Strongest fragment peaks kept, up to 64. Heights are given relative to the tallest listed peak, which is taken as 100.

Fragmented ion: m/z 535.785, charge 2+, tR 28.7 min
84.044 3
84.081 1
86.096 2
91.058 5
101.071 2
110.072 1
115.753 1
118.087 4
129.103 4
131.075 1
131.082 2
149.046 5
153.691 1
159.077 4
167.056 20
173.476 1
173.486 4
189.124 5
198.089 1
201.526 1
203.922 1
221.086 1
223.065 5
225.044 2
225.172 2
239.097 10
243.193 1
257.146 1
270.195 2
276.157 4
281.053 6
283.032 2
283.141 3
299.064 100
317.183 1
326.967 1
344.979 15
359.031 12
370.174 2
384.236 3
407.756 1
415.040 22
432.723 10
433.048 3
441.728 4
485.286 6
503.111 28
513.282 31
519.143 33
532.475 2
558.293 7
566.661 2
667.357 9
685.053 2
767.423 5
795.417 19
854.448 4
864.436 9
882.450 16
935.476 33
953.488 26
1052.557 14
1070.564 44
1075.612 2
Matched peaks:
118.09 y1 +V
189.12 y2 +A
276.16 y3 +S
558.29 y6 +PGQ
270.20 b2 +RI
384.24 b3 +N
513.28 b4 +E
667.36 b6 +PG
795.42 b7 +Q
882.45 b8 +S
441.73 b8++
953.49 b9 +A
864.44 b8-H2O
432.72 b8-H2O++
935.48 b9-H2O
485.29 a4
767.42 a7
1070.56 precursor
283.14 internal PGQ
370.17 internal PGQS
84.04 immonium E-H2O
86.10 immonium L/I
101.07 immonium Q
Candidate sequences: {"RINEPGQSAV": 0.99}
Mods: none
Molecular formula: C44H75N15O16
Matched intensity: 43%
Bonds covered: 7 of 9
Species: Homo sapiens
Neutral mass: 1069.555 Da
Residues whose order the peaks leave open: R1-I2, P5-G6

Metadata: The biological material was derived from Homo sapiens. The sample: run type: fraction series; strain: SK-N-MC expressing HLA-A*02:01; material: cells; health: Ewing sarcoma; treatment: untreated; extract: HLA class I peptides (bb7.2 immunoprecipitation); fraction: 10. Digestion protocol: none (no protease). Mass spectrometer used: Orbitrap Fusion.